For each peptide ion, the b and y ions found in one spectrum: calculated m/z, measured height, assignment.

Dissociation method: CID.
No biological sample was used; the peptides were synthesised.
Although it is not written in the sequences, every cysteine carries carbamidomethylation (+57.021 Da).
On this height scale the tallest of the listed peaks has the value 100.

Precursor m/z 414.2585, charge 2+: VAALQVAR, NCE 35
171.113/33 b2
175.119/5 y1
237.145/2 y4^2
242.150/19 b3
246.156/10 y2
293.687/2 y5^2
329.206/17 y6^2
345.224/20 y3
355.234/15 b4
364.724/6 y7^2
473.283/56 y4
483.293/10 b5
582.361/7 b6
586.367/31 y5
653.398/5 b7
657.404/100 y6
728.441/13 y7

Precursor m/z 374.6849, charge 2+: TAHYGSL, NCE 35
110.071/1 H immonium
132.102/31 y1
173.092/10 b2
219.134/15 y2
276.155/6 y3
309.138/6 b6^2
310.151/18 b3
439.219/14 y4
473.214/11 b4
530.236/21 b5
576.278/13 y5
617.268/100 b6
647.315/6 y6

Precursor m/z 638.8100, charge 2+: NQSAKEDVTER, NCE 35
243.109/26 b2
304.162/3 y2
310.156/2 y5^2
330.141/9 b3
401.178/7 b4
405.209/19 y3
436.709/2 b8^2
438.725/9 y7^2
474.243/5 y8^2
487.233/5 b9^2
504.278/71 y4
517.759/52 y9^2
529.273/7 b5
551.754/7 b10^2
581.789/31 y10^2
619.305/34 y5
658.315/14 b6
748.347/91 y6
773.342/47 b7
872.411/10 b8
876.442/64 y7
947.479/53 y8
973.458/2 b9
1034.511/100 y9
1102.501/14 b10
1162.570/2 y10

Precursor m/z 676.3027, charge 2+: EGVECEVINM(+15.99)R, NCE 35
286.140/2 b3
322.154/8 y2
389.200/7 y6^2
415.182/6 b4
436.197/100 y3
469.215/7 y7^2
533.736/9 y8^2
549.281/74 y4
575.213/4 b5
583.271/7 y9^2
611.781/3 y10^2
648.350/37 y5
704.256/7 b6
777.392/25 y6
803.324/20 b7
916.408/26 b8
937.423/30 y7
1030.451/3 b9
1066.466/15 y8
1177.486/4 b10

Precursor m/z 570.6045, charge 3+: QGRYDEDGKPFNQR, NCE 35
175.119/1 y1
186.087/5 b2
331.174/16 y5^2
342.188/1 b3
395.222/2 y6^2
417.220/4 y3
423.733/39 y7^2
432.678/1 b7^2
461.188/2 b8^2
481.246/10 y8^2
505.252/2 b4
525.236/15 b9^2
545.767/10 y9^2
564.289/20 y4
603.281/7 y10^2
620.279/12 b5
661.342/100 y5
684.813/2 y11^2
704.318/2 b12^2
749.321/6 b6
762.863/2 y12^2
768.347/2 b13^2
791.374/1 y13^2
846.458/4 y7
864.348/25 b7
921.370/11 b8
1049.465/3 b9

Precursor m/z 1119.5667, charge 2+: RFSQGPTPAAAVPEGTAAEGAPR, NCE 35
391.209/3 b3
400.230/51 y4
519.267/5 b4
529.273/5 y5
576.289/6 b5
577.794/3 y12^2
600.310/3 y6
671.347/8 y7
673.342/2 b6
772.395/3 y8
774.389/11 b7
784.397/6 b16^2
829.416/100 y9
831.926/6 y18^2
855.434/3 b18^2
871.442/3 b8
919.955/2 b19^2
924.466/2 y20^2
942.479/8 b9
948.466/3 b20^2
958.459/2 y10
983.984/3 b21^2
1013.516/14 b10
1041.516/3 y22^2
1055.512/69 y11
1084.553/20 b11
1154.580/14 y12
1183.622/72 b12
1225.617/12 y13
1280.675/3 b13
1296.654/12 y14
1367.691/3 y15
1409.717/68 b14
1464.744/29 y16
1466.739/12 b15
1567.786/3 b16
1638.823/3 b17
1662.845/9 y18
1709.861/6 b18
1719.866/9 y19
1838.903/43 b19
1895.925/6 b20
1934.957/5 y21
1966.962/12 b21